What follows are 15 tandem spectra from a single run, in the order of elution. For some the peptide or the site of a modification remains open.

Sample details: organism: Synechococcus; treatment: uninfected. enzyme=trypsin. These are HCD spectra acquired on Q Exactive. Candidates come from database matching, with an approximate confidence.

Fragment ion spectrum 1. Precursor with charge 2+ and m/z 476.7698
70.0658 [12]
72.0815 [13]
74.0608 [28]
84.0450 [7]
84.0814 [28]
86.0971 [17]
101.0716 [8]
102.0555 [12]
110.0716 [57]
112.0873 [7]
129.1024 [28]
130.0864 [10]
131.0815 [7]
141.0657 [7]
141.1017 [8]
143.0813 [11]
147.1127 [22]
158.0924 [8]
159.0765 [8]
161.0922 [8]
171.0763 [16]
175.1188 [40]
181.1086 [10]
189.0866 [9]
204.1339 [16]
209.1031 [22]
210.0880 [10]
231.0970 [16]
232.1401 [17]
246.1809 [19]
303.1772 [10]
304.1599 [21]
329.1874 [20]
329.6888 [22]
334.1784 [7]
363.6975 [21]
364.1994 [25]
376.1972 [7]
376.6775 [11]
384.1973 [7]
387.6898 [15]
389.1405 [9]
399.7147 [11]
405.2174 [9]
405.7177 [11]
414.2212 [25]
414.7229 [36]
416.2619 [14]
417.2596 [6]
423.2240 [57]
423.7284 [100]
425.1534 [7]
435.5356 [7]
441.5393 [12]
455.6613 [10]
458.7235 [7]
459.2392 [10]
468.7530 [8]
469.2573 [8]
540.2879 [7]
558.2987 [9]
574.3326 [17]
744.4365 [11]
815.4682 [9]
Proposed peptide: HADAVVK[+57.0215]R, probability 20%; or HAD[+57.0215]AVVKR, probability 10%
Labelled peaks (top candidate):
y1 +R 175.12
y6 744.44
y7 +A 815.47
b2 +HA 209.10
y1-NH3 158.09
a2 181.11
imm. V 72.08
imm. H 110.07
imm. R-NH3 112.09

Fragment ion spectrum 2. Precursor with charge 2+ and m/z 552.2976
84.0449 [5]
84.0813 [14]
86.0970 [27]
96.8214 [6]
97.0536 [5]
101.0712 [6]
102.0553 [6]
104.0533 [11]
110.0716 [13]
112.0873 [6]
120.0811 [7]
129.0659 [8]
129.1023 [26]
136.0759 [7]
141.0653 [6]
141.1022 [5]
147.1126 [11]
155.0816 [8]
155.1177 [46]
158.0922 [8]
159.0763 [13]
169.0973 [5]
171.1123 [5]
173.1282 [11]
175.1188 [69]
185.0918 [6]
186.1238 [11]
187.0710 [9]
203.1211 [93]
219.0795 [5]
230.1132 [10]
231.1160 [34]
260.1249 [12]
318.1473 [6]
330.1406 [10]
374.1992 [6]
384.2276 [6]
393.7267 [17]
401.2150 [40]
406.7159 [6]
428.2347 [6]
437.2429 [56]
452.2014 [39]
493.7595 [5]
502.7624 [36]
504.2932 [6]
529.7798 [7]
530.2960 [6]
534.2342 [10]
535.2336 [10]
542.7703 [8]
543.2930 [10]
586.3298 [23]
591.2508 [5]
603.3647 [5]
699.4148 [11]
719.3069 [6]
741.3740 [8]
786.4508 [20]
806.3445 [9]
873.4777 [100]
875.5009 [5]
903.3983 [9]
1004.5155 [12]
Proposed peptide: VMSSLK[+57.0215]PER, probability 75%
Labelled peaks:
y1 +R 175.12
y3 +PE 401.22
y4 +K[+57.0215] 586.33
y5 +L 699.41
y6 +S 786.45
y6²⁺ 393.73
y7 +S 873.48
y7²⁺ 437.24
y8 +M 1004.52
y8²⁺ 502.76
b2 +VM 231.12
b3 +S 318.15
y1-NH3 158.09
y7-H2O²⁺ 428.23
y8-H2O²⁺ 493.76
a2 203.12
precursor-H2O²⁺ 543.29
MS internal 219.08
imm. E-H2O 84.04
imm. L/I 86.10
imm. E 102.06
imm. M 104.05
imm. R-NH3 112.09

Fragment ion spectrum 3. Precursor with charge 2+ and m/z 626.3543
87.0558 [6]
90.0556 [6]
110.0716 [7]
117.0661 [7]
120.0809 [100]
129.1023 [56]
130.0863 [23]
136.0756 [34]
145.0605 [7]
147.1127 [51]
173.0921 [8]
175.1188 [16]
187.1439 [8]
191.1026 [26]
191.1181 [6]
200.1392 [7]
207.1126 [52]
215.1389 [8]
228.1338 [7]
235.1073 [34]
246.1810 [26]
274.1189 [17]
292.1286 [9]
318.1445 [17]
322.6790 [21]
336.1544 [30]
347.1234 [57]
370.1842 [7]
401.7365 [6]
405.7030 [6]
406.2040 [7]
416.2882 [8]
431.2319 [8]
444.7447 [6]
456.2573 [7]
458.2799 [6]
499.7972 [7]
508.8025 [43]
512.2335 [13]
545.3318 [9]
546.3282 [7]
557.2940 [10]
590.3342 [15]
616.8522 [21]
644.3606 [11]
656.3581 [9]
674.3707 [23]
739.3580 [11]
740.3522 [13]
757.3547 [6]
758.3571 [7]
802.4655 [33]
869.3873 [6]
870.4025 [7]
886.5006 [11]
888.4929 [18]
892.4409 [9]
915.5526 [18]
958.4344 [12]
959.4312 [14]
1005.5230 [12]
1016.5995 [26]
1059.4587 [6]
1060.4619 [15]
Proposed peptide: AYTLKEEGIVK with an M+1 precursor, probability 99%
Molecular formula: C57H95N13O18
Bonds covered: 10 of 10
Labelled peaks:
y1 +K 147.11
y2 +V 246.18
y4 +GI 416.29
y5 +E 545.33
y6 +E 674.37
y7 +K 802.47
y7²⁺ 401.74
y8 +L 915.55
y8²⁺ 458.28
y9 +T 1016.60
y9²⁺ 508.80
y10²⁺ +Y 590.33
b2 +AY 235.11
b3 +T 336.15
b8 892.44
b9 +I 1005.52
y1-H2O 129.10
y1-NH3 130.09
y6-H2O 656.36
y9-H2O²⁺ 499.80
b3-H2O 318.14
b4-H2O 431.23
a2 207.11
precursor-H2O²⁺ 616.85
TL-CO internal 187.14
TL internal 215.14
imm. Y 136.08

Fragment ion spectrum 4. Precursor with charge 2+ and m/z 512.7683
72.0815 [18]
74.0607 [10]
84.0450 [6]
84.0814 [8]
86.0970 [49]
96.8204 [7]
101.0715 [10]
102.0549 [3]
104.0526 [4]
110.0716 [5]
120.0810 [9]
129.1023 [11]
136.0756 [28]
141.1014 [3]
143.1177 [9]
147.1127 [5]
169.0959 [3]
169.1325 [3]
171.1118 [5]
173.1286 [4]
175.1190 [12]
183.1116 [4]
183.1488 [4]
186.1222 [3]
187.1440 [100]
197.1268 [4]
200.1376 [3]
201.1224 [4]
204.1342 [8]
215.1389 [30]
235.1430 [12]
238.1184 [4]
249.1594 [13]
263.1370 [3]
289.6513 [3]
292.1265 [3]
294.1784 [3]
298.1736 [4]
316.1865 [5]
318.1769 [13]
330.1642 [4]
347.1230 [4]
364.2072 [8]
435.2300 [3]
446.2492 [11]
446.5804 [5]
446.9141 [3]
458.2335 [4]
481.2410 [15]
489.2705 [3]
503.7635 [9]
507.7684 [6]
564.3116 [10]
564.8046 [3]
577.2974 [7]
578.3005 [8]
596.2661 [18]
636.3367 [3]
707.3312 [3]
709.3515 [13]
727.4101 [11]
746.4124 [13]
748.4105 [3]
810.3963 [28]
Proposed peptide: unknown

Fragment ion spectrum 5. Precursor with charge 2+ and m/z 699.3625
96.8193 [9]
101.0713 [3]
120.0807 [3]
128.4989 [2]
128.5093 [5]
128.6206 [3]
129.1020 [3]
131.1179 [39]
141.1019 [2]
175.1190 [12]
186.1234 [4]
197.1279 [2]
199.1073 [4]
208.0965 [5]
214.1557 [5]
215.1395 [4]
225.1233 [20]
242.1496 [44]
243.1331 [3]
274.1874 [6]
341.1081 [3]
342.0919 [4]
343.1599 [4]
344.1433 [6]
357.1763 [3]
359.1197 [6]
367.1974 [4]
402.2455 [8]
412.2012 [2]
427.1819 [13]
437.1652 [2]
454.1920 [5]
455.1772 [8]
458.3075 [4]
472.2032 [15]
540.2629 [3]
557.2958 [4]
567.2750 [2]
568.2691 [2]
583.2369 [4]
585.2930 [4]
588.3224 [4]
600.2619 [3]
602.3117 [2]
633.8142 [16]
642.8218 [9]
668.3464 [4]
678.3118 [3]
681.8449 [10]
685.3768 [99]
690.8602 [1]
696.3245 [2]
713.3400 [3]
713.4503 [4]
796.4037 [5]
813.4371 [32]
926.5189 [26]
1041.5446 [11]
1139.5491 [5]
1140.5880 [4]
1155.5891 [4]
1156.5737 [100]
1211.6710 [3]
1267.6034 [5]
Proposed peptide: LQN[+0.9840]DIQPWQVR, probability 99%
Molecular formula: C62H96N18O19
Bonds covered: 10 of 10
Labelled peaks:
y1 +R 175.12
y2 +V 274.19
y3 +Q 402.25
y4 +W 588.32
y5 +P 685.38
y6 +Q 813.44
y7 +I 926.52
y8 +D 1041.54
y9 +N[+0.9840] 1156.57
y10²⁺ +Q 642.82
b2 +LQ 242.15
b3 +N[+0.9840] 357.18
b4 +D 472.20
b5 +I 585.29
b6 +Q 713.34
y5-NH3 668.35
y6-NH3 796.40
y9-NH3 1139.55
y10-NH3 1267.60
y10-H2O²⁺ 633.81
b2-NH3 225.12
b4-H2O 454.19
b4-NH3 455.18
b5-H2O 567.28
b6-NH3 696.32
a2 214.16
a5 557.30
N[+0.9840]DI internal 344.14
QN[+0.9840]D internal 359.12
imm. Q 101.07

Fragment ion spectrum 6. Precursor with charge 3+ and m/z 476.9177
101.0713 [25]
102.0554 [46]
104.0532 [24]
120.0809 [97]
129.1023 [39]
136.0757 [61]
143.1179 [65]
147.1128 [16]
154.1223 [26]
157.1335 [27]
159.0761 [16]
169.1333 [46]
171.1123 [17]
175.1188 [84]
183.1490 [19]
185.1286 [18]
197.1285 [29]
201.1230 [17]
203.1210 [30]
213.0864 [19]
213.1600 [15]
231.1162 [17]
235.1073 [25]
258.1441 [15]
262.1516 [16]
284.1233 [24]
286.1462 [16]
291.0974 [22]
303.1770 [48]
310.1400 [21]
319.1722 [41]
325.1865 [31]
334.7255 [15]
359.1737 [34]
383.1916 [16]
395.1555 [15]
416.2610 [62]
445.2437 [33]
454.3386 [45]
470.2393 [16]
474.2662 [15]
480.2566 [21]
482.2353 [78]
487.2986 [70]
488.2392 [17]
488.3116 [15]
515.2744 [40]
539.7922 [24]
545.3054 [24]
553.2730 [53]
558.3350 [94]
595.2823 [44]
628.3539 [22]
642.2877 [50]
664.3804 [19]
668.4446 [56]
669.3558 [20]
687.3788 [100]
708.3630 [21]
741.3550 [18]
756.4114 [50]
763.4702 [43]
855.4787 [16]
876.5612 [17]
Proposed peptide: MVQPDAVEAAIQR with an M+1 precursor, probability 99%
Molecular formula: C60H102N18O20S
Bonds covered: 9 of 12
Labelled peaks:
y1 +R 175.12
y2 +Q 303.18
y3 +I 416.26
y4 +A 487.30
y5 +A 558.34
y6 +E 687.38
b2 +MV 231.12
b3 +Q 359.17
b6 +PDA 642.29
b7 +V 741.36
a2 203.12
PDA internal 284.12
VQP internal 325.19
PDAV internal 383.19
imm. Q 101.07
imm. E 102.06
imm. M 104.05

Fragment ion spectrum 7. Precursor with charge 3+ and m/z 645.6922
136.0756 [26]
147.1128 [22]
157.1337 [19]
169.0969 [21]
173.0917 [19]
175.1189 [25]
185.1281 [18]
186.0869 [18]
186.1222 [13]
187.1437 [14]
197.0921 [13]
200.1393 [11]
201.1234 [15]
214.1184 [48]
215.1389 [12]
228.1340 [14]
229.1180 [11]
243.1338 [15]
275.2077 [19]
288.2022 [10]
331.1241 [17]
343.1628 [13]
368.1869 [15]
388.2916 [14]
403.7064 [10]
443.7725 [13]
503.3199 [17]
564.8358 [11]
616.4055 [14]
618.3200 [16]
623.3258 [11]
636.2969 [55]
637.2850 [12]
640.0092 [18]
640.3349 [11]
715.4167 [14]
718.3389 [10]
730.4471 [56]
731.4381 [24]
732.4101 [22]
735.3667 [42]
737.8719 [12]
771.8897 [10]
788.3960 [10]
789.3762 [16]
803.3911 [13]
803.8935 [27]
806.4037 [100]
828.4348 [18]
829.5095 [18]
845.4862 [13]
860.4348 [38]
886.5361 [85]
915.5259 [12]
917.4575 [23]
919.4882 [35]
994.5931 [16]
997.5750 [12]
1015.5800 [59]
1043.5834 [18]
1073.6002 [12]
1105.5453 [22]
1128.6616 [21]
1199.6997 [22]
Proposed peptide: KTENYVALEGVNLDIKK with an M+1 precursor, probability 99%
Molecular formula: C86H144N22O28
Bonds covered: 12 of 16
Labelled peaks:
y1 +K 147.11
y2 +K 275.21
y3 +I 388.29
y4 +D 503.32
y5 +L 616.41
y6 +N 730.45
y7 +V 829.51
y8 +G 886.54
y8²⁺ 443.77
y9 +E 1015.58
y10 +L 1128.66
y10²⁺ 564.84
y11 +A 1199.70
b5 636.30
b6 +V 735.37
b6²⁺ 368.19
b7 +A 806.40
b7²⁺ 403.71
b8 +L 919.49
b10 +EG 1105.55
y9-H2O 997.58
b6-NH3 718.34
b7-H2O 788.40
b7-NH3 789.38
AL-CO internal 157.13
AL internal 185.13
VN-CO internal 186.12
NL-CO internal 200.14
LD-CO internal 201.12
VN internal 214.12
LE-CO internal 215.14
NL internal 228.13
LD internal 229.12
LE internal 243.13
NLD internal 343.16
imm. Y 136.08

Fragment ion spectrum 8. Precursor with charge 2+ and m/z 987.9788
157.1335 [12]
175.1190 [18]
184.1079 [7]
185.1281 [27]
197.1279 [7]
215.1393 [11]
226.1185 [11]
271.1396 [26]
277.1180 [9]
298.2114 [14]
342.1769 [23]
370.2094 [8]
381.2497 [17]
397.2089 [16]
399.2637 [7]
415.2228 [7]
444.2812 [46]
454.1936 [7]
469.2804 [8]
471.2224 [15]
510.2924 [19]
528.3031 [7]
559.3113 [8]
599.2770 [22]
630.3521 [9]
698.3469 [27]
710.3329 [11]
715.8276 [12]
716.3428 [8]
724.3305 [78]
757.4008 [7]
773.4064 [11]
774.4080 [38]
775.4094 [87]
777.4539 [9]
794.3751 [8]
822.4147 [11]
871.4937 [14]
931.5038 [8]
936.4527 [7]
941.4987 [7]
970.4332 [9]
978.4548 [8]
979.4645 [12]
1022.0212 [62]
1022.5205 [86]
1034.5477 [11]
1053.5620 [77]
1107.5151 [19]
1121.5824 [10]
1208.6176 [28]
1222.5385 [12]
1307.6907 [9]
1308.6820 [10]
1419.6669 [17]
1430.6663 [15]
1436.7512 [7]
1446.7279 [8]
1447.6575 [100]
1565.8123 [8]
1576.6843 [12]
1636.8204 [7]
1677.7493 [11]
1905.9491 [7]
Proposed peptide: ALLTEPQDGNNS[+27.9949]FNSLAR, probability 45%; or ALLTEPQDGNNSFNS[+27.9949]LAR, probability 40%
Labelled peaks (top candidate):
y1 +R 175.12
y7 822.41
y8 +N 936.45
y10 +GN 1107.52
y11 +D 1222.54
y13 +PQ 1447.66
y13²⁺ 724.33
y14 +E 1576.68
y15 +T 1677.75
b2 +AL 185.13
b3 +L 298.21
b4 +T 399.26
b5 +E 528.30
b4-H2O 381.25
b5-H2O 510.29
a2 157.13
precursor-NH3²⁺ 979.46

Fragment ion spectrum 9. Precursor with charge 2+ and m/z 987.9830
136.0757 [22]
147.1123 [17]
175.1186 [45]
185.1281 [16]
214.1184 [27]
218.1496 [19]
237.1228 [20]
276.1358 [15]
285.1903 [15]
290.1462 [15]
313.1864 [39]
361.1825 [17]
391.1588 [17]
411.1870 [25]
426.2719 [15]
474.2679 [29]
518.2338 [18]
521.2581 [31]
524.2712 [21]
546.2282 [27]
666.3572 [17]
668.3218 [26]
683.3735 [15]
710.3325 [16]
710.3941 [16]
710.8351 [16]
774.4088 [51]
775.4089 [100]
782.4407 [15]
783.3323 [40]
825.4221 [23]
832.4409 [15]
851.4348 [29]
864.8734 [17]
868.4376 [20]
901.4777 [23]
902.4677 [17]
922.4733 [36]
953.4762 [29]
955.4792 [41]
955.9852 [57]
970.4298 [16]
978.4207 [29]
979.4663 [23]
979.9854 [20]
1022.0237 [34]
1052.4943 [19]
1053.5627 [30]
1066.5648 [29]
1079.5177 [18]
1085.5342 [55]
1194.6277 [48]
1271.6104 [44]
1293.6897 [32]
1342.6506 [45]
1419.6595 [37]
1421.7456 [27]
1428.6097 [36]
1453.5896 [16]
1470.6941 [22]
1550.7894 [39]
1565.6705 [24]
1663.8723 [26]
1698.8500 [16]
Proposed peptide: M[+15.9949]KDLQAWYAGQGYSLAR with an M+1 precursor, probability 99%
Molecular formula: C88H132N24O26S
Bonds covered: 10 of 16
Labelled peaks:
y1 +R 175.12
y6 666.36
y8 +GQ 851.43
y9 +A 922.47
y10 +Y 1085.53
y11 +W 1271.61
y12 +A 1342.65
y13 +Q 1470.69
b2 +M[+15.9949]K 276.14
b3 +D 391.16
b8 1052.49
b7-CH4SO 825.42
b8-NH3²⁺ 518.23
precursor-CH4SO²⁺ 955.48
LQA internal 313.19
imm. Y 136.08
precursor-CH4SO²⁺ isotope 955.99

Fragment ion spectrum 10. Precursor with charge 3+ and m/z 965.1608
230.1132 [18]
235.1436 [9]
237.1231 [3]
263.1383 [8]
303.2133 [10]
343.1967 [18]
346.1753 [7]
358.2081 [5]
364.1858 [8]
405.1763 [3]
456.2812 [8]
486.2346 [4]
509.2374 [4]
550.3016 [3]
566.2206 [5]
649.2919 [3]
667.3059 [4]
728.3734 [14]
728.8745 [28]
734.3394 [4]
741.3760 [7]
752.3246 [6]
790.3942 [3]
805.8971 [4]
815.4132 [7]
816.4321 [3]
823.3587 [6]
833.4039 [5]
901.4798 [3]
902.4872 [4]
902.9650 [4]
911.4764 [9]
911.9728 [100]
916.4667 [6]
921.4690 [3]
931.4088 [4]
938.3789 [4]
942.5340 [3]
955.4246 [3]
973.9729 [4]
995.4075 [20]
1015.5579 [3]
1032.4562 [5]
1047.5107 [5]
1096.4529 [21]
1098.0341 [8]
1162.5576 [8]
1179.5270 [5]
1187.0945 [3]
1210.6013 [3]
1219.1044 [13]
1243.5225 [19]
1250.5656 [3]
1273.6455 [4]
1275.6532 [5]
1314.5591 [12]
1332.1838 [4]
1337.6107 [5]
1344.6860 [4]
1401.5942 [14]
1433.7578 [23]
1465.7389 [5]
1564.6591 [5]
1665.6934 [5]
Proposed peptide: TQLILETFDTTPQM[+15.9949]TVDVEKAPDKR with an M+1 precursor, probability 85%
Molecular formula: C125H206N32O44S
Bonds covered: 11 of 24
Labelled peaks:
y2 +KR 303.21
y8 942.53
y14²⁺ 815.41
y16²⁺ +TT 916.47
y17²⁺ +D 973.97
y18²⁺ +F 1047.51
y19²⁺ +T 1098.03
y20²⁺ +E 1162.56
y21²⁺ +L 1219.10
y23²⁺ +LI 1332.18
b2 +TQ 230.11
b3 +L 343.20
b4 +I 456.28
y21-CH4SO²⁺ 1187.09

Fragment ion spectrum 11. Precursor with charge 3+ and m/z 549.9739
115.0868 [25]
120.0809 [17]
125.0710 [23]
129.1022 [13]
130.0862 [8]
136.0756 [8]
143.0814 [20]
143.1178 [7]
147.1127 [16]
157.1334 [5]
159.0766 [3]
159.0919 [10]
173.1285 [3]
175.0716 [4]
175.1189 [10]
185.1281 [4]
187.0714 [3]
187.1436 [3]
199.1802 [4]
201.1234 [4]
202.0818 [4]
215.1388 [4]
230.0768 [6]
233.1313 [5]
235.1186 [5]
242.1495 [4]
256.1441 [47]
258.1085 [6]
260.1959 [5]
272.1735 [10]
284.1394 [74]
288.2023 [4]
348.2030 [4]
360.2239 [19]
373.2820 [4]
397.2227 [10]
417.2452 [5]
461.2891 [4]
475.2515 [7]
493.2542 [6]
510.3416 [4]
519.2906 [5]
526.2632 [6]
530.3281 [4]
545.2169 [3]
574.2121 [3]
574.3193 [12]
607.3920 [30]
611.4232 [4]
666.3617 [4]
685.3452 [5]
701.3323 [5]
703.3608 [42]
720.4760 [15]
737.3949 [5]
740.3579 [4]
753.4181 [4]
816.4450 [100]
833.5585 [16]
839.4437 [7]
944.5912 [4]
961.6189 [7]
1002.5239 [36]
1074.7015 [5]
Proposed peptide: AADSNN[+0.9840]LQILPHILK, probability 50%; or AADSN[+0.9840]NLQILPHILK, probability 45%
Labelled peaks (top candidate):
y1 +K 147.11
y2 +L 260.20
y3 +I 373.28
y3²⁺ 187.14
y4 +H 510.34
y5 +P 607.39
y6 +L 720.48
y7 +I 833.56
y8 +Q 961.62
y9 +L 1074.70
y13²⁺ 753.42
b2 +AA 143.08
b3 +D 258.11
b6 +SNN[+0.9840] 574.21
y1-H2O 129.10
y1-NH3 130.09
y8-NH3 944.59
b2-H2O 125.07
a2 115.09
LPH internal 348.20
ILPH internal 461.29

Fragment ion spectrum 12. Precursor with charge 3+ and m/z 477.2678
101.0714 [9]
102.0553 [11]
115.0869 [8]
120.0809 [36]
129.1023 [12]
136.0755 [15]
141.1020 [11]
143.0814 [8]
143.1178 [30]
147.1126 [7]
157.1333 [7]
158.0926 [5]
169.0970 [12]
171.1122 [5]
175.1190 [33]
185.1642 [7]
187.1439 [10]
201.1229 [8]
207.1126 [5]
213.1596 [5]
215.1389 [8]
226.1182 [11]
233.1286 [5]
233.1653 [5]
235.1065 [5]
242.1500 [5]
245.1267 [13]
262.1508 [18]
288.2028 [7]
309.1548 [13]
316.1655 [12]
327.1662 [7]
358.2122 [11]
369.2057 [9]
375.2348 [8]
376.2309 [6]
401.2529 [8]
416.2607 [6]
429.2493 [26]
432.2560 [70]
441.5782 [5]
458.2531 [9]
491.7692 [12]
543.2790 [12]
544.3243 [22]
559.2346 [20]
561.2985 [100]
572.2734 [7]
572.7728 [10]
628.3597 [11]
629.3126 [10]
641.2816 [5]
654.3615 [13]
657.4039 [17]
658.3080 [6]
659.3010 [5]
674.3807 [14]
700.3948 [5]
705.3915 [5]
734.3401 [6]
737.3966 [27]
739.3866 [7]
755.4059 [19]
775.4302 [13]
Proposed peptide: APFLPQTLEGLSR with an M+1 precursor, probability 99%
Molecular formula: C65H105N17O19
Bonds covered: 10 of 12
Labelled peaks:
y1 +R 175.12
y2 +S 262.15
y3 +L 375.23
y4 +G 432.26
y5 +E 561.30
y6 +L 674.38
y7 +T 775.43
b2 +AP 169.10
b3 +F 316.17
b4 +L 429.25
b6 +PQ 654.36
b7 +T 755.41
y1-NH3 158.09
y2-NH3 245.13
y3-NH3 358.21
y9-H2O²⁺ 491.77
b7-H2O 737.40
a2 141.10
a4 401.25
GL-CO internal 143.12
GL internal 171.11
TL-CO internal 187.14
LS internal 201.12
TL internal 215.14
PQ internal 226.12
PQT-H2O internal 309.15
PQT internal 327.17
imm. Q 101.07
imm. E 102.06
imm. F 120.08

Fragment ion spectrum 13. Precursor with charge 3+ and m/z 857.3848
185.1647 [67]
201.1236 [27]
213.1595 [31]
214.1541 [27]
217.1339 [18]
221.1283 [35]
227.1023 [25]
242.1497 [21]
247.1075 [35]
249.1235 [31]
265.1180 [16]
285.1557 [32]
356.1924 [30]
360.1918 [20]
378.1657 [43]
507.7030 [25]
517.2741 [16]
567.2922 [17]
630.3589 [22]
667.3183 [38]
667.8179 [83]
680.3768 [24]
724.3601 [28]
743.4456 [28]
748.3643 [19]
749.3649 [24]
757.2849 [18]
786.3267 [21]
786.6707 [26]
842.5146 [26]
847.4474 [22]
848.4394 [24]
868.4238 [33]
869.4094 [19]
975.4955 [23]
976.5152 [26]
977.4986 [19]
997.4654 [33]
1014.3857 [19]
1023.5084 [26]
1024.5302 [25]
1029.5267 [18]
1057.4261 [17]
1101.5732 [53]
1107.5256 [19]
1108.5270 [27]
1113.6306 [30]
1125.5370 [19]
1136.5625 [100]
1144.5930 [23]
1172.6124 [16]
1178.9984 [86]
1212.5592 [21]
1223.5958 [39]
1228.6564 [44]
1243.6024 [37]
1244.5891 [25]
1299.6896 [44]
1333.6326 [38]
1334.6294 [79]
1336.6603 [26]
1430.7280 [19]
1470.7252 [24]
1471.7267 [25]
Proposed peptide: IVPFDEMHGAEMSQETC[+57.0215]EAFLK with an M+1 precursor, probability 60%
Labelled peaks:
y7 868.42
y8 +E 997.47
y10 +SQ 1212.56
y20²⁺ 1179.00
b2 +IV 213.16
y6-H2O 749.36
a2 185.16

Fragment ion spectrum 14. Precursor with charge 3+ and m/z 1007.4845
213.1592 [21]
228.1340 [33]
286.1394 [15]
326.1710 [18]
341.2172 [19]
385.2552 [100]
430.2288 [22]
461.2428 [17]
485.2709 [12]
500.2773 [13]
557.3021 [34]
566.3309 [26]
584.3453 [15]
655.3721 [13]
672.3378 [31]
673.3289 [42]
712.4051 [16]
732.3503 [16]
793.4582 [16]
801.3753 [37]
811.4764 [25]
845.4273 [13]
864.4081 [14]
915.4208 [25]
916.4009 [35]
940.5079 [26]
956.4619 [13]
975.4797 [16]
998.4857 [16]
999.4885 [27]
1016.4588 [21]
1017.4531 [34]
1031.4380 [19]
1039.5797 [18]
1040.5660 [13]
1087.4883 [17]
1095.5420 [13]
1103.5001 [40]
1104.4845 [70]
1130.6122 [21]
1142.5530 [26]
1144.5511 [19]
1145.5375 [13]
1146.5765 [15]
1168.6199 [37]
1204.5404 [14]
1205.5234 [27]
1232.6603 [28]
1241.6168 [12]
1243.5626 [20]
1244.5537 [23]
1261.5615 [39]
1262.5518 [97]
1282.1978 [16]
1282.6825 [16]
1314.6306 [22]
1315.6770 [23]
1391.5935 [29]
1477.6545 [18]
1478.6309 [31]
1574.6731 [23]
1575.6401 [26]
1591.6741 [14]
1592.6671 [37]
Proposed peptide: LVQGSVAGVEVEFLNSEGTSTDEN[+0.9840]GDPIR, probability 99%
Molecular formula: C127H202N34O51
Bonds covered: 24 of 28
Labelled peaks:
y3 +PIR 385.26
y4 +D 500.28
y5 +G 557.30
y6 +N[+0.9840] 672.34
y7 +E 801.38
y8 +D 916.40
y9 +T 1017.45
y10 +S 1104.48
y11 +T 1205.52
y12 +G 1262.55
y13 +E 1391.59
y14 +S 1478.63
y15 +N 1592.67
b2 +LV 213.16
b3 +Q 341.22
b5 +GS 485.27
b6 +V 584.35
b7 +A 655.37
b8 +G 712.41
b9 +V 811.48
b10 +E 940.51
b11 +V 1039.58
b12 +E 1168.62
b13 +F 1315.68
y12-H2O 1244.55
y15-H2O 1574.67
y15-NH3 1575.64
b6-H2O 566.33
b9-H2O 793.46
VQ internal 228.13
GVE internal 286.14
DPI internal 326.17

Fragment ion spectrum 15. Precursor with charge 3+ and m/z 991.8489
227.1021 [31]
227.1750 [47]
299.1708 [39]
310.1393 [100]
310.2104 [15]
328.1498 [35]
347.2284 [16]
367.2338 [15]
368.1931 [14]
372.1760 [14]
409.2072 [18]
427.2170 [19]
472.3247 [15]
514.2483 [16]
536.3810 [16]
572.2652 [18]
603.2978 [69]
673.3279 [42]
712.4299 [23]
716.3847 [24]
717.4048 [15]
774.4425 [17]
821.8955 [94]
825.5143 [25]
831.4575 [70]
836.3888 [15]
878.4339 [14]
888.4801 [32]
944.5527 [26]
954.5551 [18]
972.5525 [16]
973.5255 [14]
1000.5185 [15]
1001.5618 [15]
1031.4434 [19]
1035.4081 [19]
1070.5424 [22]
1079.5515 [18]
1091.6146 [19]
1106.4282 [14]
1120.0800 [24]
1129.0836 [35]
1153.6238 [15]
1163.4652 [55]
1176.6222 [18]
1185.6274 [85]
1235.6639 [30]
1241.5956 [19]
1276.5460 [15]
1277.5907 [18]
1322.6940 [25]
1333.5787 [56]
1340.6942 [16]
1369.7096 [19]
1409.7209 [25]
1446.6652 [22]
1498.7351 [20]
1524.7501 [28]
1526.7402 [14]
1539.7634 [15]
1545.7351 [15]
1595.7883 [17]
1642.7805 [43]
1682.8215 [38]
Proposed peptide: ILEKEVIEGDDLKQM[+15.9949]LEASVLPETVSA with an M+1 precursor, probability 90%
Molecular formula: C129H218N30O47S
Bonds covered: 8 of 26
Labelled peaks:
y6 603.30
y7 +L 716.38
y10 +ASV 973.53
b2 +IL 227.18
b6 712.43
b7 +I 825.51
b8 +E 954.56
b17²⁺ 1000.52
b19²⁺ +AS 1079.55
b20²⁺ +V 1129.08
b21²⁺ +L 1185.63
b19-H2O²⁺ 1070.54
b20-H2O²⁺ 1120.08
b21-H2O²⁺ 1176.62
b24-NH3²⁺ 1340.69
PET-H2O internal 310.14
VLP internal 310.21
PET internal 328.15
PETV internal 427.22
PETVS internal 514.25